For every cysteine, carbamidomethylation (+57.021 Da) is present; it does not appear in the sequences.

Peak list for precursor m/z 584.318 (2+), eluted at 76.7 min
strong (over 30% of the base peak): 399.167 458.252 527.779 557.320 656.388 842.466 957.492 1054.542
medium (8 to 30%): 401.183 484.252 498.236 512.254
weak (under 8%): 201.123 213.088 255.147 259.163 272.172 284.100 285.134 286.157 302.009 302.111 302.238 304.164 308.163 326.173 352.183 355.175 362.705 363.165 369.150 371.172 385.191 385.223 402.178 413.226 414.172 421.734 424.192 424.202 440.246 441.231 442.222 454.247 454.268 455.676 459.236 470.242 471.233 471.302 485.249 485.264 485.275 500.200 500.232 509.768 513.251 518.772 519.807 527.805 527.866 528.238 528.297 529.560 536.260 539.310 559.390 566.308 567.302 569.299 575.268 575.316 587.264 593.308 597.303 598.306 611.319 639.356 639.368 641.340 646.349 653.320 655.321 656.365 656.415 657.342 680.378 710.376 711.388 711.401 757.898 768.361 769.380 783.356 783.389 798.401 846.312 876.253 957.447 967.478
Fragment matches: 213.088 is int. PD; 255.147 is y2-NH3; 272.172 is y2; 286.157 is int. WV; 302.111 is int. DW; 308.163 is b3-H2O; 326.173 is b3; 385.223 is int. WVV; 399.167 is int. PDW; 401.183 is int. DWV; 413.226 is y6-NH3++; 421.734 is y6++; 441.231 is y3-NH3; 458.252 is y3; 470.242 is y7-H2O++; 484.252 is a4; 498.236 is int. PDWV; 512.254 is b4; 518.772 is y8-H2O++; 527.779 is y8++; 539.310 is y4-H2O; 557.320 is y4; 575.316 is precursor-H2O++; 593.308 is b5-H2O; 597.303 is int. PDWVV; 611.319 is b5; 639.356 is y5-NH3; 656.388 is y5; 710.376 is b6; 842.466 is y6; 957.492 is y7; 1054.542 is y8
Proposed sequence: LPDWVVWPR
Confidence: 99%
Calculated mass: 1166.6237 Da | Share of listed intensity explained: 81% | Bonds covered: 7 of 8 | Measured neutral mass: 1166.621 Da

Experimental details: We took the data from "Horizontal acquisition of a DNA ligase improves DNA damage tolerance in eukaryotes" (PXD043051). The sample derives from Adineta vaga. Sample details: material: whole animal soluble protein extract. The proteins were cleaved with trypsin. Acquisition instrument: timsTOF Pro.